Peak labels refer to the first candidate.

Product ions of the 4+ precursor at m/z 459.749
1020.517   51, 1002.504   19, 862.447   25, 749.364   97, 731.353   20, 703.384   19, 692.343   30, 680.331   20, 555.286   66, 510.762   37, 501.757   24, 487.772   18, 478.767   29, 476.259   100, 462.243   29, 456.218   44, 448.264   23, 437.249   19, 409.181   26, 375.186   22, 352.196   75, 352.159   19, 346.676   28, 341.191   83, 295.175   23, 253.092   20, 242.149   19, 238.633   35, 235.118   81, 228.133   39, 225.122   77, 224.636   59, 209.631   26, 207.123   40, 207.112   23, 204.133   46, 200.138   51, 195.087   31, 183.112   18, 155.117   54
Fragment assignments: 204.133 y2, 341.191 y3, 456.218 y4, 555.286 y5, 692.343 y6, 346.676 y6(2+), 749.364 y7, 375.186 y7(2+), 862.447 y8, 1020.517 y10, 510.762 y10(2+), 242.149 b2, 476.259 b4, 238.633 b4(2+), 295.175 b5(2+), 703.384 b6, 352.196 b6(2+), 437.249 b8(2+), 487.772 b9(2+), 731.353 y7-H2O, 1002.504 y10-H2O, 501.757 y10-H2O(2+), 225.122 b2-NH3, 478.767 b9-H2O(2+), 448.264 a4, 195.087 internal-GH, 200.138 internal-LN-CO, 207.123 internal-PH-CO, 228.133 internal-LN, 235.118 internal-PH, 253.092 internal-DH, 352.159 internal-HVD, 409.181 internal-GHVD, 462.243 internal-PHLN
Top hit: [+26.0157]-SKPHLNIGTIGHVDHGK 0.85
Mods: an acetaldehyde adduct on the N-terminus | Calculated monoisotopic mass: 1834.9802 Da | Share of listed intensity explained: 87% | Bond coverage: 13 of 16 | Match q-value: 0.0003 | Protein: Elongation factor Tu (tuf, A5FIJ9) | Residues: 9-25

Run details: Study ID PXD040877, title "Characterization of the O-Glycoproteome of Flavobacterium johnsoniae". organism=Flavobacterium johnsoniae UW101. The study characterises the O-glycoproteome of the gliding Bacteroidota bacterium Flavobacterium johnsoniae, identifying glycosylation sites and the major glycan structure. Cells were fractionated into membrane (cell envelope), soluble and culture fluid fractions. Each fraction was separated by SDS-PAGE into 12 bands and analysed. Conditions of this sample: strain: UW101; material: soluble fraction; extract: SDS-PAGE gel bands, trypsin digest. Digestion enzyme: trypsin. For these measurements the instrument was Orbitrap Fusion Lumos.